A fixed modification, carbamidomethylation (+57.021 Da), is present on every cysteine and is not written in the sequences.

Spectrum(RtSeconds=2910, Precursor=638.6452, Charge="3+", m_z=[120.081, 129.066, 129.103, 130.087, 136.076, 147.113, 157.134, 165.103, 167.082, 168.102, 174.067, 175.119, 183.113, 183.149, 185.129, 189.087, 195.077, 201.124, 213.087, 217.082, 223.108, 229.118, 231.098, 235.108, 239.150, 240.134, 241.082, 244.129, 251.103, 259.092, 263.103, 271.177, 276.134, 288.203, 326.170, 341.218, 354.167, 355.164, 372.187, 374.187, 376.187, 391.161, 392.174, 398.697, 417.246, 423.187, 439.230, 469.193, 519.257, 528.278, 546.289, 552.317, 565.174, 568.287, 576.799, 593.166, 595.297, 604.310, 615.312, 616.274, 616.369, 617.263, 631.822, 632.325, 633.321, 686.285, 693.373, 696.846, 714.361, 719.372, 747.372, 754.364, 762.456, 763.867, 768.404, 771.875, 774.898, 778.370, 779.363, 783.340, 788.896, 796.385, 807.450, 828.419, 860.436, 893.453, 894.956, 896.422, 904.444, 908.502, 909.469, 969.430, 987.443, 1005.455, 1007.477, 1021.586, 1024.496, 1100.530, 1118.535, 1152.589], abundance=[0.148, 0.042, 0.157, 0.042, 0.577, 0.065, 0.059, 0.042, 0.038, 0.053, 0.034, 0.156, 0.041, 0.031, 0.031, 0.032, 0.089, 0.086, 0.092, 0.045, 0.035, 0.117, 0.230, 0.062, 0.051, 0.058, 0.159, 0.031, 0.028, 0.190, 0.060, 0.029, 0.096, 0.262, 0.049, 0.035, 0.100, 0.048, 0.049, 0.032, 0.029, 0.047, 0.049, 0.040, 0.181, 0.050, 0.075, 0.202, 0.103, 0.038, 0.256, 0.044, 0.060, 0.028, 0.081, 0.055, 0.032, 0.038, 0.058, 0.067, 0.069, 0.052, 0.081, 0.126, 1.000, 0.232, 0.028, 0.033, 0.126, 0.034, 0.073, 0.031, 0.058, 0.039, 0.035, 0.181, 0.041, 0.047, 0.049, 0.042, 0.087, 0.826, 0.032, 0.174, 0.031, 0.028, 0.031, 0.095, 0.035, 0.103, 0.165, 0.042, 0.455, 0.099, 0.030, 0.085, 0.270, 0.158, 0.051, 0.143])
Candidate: EELDFQKN[Deamidated]IYSEELR (firm, 99%)
Modifications: deamidation on N8
Formula: C84H128N20O31
From protein: Prelamin-A/C (LMNA, P02545)
Location: 202-216
Fragment annotation:
y5+	633.321
y6+	796.385
immonium Y	136.076
b8-H2O+	987.443
y8+	1024.496
y2+	288.203
y4+	546.289
a2+	231.098
b4-H2O+	469.193
b2+	259.092
y3+	417.246
y12++	771.875
y13++	828.419
y7+	909.469
b2-H2O+	241.082
b9-H2O+	1100.530
y1+	175.119
immonium F	120.081
y9+	1152.589
y10-H2O++ M+1	632.325
y11++	714.361
internal-LD	229.118
internal-DFQK	519.257
b3-H2O+	354.167
b8+	1005.455
internal-FQ	276.134
internal-LD-CO	201.124
y10-H2O++	631.822
y9++	576.799
internal-DF-CO	235.108
internal-DF	263.103
y5-H2O+	615.312
b9+	1118.535
internal-QKN[Deamidated]	372.187
y6-NH3+	779.363
y6-H2O+	778.370
internal-DFQ	391.161
internal-SE	217.082
y6++	398.697
y4-H2O+	528.278
internal-YS-CO	223.108
internal-SE-CO	189.087
internal-KN[Deamidated]	244.129
y8-NH3+	1007.477
y2-NH3+	271.177
internal-LDF	376.187
internal-YS	251.103
y9-NH3++	568.287

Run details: Biological source: Homo sapiens. Enzyme: trypsin. Spectra were acquired by HCD fragmentation.